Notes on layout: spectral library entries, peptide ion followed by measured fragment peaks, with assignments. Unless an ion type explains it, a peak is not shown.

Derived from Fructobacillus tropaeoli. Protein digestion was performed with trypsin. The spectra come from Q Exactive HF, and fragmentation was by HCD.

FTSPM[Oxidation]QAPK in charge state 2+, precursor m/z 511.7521
70.066 35 <P immonium>
74.061 10 <T immonium>
84.045 10 <Q-NH3 immonium>
84.081 59 <K-NH3 immonium>
101.108 9 <K immonium>
104.053 11 <M immonium>
120.081 100 <F immonium>
129.102 21 <y1-H2O+>
147.113 10 <y1+>
221.128 42 <a2+>
231.113 33 <b2-H2O+>
244.165 21 <y2+>
249.123 15 <b2+>
315.199 8 <y3+>
318.145 11 <b3-H2O+>
687.352 11 <y6+>
Est. probability: 0.99